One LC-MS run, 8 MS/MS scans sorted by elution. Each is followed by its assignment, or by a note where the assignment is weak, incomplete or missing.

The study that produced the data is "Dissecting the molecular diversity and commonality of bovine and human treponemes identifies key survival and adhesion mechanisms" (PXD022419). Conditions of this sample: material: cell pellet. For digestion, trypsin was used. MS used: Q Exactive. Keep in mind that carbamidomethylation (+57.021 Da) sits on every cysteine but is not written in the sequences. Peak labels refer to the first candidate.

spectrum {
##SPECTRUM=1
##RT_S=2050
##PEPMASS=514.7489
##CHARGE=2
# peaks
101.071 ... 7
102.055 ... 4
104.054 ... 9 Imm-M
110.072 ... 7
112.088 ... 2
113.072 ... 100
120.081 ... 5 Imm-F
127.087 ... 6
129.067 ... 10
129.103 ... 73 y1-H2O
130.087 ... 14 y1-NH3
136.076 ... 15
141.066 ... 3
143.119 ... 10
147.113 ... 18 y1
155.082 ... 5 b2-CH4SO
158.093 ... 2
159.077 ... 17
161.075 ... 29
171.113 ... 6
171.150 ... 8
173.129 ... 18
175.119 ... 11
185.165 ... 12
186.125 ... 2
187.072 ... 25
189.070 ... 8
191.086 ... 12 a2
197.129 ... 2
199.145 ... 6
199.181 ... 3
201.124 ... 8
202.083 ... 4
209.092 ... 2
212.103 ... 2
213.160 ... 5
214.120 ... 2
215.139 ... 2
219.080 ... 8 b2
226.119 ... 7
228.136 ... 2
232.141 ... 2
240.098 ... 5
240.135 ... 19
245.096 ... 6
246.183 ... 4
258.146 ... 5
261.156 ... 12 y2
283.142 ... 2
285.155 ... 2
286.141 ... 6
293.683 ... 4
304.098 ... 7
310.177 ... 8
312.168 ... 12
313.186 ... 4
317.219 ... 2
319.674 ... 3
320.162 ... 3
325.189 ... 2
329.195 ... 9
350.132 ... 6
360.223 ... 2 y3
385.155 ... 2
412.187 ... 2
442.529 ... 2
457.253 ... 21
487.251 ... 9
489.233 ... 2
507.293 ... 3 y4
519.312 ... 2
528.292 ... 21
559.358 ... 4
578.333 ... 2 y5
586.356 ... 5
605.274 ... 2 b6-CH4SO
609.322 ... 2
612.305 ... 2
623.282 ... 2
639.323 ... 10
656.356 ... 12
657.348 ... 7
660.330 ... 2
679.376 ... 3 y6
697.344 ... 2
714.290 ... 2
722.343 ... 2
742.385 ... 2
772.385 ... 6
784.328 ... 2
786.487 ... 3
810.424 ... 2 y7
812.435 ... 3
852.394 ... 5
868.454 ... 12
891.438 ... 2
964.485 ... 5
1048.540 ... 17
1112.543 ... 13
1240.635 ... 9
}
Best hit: M(+15.99)AMTAFVNK - high, 90%
Calculated mass: 1027.4831 Da; Precursor mass error: +0.2 ppm; Intensity explained: 21%
Likely co-fragmented peptide: TVSNVGAVGVQAGAPGR, 3+, precursor 513.95. Ions: y1 175.119, b2 201.124, y2 232.141, y3 329.195, y5 457.253, y6 528.292, y9 812.435

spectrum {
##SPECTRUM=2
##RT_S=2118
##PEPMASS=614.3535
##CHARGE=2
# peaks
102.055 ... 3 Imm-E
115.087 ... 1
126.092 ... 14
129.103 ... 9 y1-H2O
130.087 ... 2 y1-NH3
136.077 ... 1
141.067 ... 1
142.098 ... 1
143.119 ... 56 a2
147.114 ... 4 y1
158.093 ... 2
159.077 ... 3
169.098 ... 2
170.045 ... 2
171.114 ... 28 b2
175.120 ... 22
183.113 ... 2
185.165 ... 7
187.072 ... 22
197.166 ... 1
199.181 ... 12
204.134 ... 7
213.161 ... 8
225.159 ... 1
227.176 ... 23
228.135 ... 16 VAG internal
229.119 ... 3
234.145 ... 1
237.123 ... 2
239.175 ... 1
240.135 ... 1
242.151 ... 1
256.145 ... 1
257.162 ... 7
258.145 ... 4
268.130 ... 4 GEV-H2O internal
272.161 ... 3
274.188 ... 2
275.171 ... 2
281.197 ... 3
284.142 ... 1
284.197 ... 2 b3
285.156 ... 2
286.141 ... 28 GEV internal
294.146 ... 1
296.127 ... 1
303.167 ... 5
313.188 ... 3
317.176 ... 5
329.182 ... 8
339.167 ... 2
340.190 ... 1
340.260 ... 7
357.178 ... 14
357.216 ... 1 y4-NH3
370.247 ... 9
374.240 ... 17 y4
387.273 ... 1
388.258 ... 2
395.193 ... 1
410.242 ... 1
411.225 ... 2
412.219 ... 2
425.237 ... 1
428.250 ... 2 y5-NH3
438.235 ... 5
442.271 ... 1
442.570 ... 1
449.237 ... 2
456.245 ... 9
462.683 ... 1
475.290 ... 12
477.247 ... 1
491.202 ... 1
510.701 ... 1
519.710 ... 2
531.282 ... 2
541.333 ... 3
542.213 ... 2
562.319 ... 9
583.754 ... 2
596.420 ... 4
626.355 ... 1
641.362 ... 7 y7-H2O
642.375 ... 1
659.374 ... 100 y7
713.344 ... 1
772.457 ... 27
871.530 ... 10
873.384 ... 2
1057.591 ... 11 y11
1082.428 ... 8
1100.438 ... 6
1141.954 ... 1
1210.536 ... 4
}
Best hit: AVLGEVDVAGVAK - high, 90%
Calculated mass: 1226.6871 Da; Precursor mass error: +4.4 ppm; Intensity explained: 45%

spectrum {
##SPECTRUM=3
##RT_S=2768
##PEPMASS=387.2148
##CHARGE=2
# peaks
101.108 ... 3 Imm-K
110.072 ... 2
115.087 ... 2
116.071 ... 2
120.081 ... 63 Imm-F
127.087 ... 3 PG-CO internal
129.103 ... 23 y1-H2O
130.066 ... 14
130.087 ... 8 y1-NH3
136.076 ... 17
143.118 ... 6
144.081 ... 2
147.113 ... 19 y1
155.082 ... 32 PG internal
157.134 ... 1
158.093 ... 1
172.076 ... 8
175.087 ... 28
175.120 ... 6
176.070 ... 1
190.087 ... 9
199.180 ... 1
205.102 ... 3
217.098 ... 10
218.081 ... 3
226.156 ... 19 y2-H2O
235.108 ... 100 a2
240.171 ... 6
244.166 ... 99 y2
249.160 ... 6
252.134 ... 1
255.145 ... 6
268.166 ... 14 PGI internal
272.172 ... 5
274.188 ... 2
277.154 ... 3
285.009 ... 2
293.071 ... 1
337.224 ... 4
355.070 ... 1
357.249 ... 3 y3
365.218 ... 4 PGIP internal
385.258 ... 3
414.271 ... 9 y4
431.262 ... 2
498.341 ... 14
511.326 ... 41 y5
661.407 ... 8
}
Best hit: DFPGIPK - very high, 99%
Calculated mass: 772.4119 Da; Precursor mass error: +4.0 ppm; Intensity explained: 71%

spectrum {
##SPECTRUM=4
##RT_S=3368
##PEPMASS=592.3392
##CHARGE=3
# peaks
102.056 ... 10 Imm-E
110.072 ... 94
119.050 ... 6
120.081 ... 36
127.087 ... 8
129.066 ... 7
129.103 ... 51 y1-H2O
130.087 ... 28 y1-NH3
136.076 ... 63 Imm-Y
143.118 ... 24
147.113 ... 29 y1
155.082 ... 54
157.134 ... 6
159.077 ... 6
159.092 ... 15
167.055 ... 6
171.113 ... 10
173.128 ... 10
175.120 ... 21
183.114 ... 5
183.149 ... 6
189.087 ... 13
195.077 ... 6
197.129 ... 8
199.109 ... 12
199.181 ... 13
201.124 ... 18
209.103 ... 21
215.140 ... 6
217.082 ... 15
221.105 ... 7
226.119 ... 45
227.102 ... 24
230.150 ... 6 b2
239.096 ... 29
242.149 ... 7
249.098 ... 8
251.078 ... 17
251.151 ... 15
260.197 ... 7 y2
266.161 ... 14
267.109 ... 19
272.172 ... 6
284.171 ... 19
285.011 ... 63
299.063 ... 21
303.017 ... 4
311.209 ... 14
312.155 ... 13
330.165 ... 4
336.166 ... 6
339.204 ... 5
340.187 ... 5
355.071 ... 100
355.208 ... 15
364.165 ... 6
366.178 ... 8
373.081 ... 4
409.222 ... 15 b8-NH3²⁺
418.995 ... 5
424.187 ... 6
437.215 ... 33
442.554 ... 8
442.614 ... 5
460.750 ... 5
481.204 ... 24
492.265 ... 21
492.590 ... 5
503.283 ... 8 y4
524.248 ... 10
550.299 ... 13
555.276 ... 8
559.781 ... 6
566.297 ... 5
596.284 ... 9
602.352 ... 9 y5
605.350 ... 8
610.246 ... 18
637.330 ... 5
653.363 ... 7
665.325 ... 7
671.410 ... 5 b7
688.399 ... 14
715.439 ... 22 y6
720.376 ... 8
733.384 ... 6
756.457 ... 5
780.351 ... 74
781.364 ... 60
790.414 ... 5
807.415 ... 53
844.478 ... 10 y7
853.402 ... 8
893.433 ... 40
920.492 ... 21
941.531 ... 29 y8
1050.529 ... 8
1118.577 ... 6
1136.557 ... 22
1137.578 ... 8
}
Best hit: TKTLIGGYPELVNELK - high, 90%
Calculated mass: 1773.9877 Da; Precursor mass error: +4.6 ppm; Intensity explained: 17%
Likely co-fragmented peptide: AVEHLDDLPGALSELSDLHAHK, 4+, precursor 592.56. Ions: b2 171.113, y2 284.171, y3 355.208, b4 437.215, y4 492.265, b5 550.299, y5 605.350, b6 665.325, y6 720.376, b7 780.351, y7 807.415, b8 893.433, y8 920.492

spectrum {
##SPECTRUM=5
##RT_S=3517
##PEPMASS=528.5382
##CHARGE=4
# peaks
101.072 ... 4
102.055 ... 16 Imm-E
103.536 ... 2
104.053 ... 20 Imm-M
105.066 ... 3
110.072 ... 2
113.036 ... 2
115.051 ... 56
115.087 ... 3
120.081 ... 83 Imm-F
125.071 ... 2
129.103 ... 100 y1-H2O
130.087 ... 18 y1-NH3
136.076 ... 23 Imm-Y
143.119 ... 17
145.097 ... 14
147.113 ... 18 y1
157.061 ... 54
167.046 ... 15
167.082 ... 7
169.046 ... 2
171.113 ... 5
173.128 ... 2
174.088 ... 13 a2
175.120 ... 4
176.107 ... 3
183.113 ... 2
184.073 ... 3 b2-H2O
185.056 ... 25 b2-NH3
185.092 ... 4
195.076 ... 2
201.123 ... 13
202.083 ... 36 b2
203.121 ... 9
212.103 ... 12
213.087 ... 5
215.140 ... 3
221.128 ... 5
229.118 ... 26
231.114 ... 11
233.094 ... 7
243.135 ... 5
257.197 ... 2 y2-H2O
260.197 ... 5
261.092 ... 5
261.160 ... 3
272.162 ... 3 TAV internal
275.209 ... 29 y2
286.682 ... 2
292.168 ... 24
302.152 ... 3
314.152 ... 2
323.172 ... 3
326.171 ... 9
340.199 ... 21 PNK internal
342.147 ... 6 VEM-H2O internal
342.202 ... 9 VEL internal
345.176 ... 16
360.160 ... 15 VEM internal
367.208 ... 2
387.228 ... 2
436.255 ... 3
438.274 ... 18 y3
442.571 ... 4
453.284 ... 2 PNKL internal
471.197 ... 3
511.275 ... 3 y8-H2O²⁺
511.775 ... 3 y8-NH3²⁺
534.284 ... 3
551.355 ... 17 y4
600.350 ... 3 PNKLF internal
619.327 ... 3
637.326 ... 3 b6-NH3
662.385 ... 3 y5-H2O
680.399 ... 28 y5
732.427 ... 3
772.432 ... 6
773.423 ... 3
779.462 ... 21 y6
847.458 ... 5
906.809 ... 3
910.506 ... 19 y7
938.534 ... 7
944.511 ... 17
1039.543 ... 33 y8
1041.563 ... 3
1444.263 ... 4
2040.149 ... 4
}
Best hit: SNPNKLFTAVEMVELYKK - very high, 99%
Calculated mass: 2110.1133 Da; Precursor mass error: +4.9 ppm; Intensity explained: 57%

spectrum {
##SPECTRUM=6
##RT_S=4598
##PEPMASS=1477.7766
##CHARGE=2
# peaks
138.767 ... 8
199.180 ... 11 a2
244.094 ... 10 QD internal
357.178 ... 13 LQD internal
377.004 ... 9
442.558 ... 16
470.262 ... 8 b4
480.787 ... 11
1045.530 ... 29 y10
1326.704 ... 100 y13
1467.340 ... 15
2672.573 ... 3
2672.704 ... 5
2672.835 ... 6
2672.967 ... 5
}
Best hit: ILQDISEGAGDLTTTLPAIGGEEIANLSR - low, 60%

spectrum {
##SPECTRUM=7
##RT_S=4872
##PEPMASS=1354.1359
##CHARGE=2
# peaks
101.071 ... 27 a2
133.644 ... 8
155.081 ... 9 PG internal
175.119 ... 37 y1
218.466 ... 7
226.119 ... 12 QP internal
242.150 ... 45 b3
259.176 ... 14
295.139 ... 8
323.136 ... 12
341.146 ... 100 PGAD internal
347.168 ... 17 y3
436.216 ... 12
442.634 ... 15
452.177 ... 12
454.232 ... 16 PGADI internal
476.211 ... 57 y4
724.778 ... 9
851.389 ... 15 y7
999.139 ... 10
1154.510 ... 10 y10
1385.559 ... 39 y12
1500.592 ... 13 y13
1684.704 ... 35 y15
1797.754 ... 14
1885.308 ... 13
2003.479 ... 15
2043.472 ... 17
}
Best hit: AGLQPGADISIALDCASSELFDEGDR - high, 90%
Calculated mass: 2706.2443 Da; Precursor mass error: +4.8 ppm; Intensity explained: 72%

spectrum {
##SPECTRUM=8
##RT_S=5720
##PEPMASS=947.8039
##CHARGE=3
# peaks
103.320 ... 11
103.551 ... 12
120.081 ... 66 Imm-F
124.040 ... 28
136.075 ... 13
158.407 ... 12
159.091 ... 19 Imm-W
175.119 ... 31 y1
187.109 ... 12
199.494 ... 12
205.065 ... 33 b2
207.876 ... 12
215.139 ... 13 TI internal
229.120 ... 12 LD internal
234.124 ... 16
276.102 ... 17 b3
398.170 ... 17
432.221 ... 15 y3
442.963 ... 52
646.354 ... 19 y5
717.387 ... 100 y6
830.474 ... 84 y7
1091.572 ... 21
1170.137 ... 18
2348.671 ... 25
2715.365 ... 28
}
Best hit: GM(+15.99)AWLDTGTFNGLLDAANFIATIQER - high, 90%
Calculated mass: 2840.3803 Da; Precursor mass error: +3.4 ppm; Intensity explained: 58%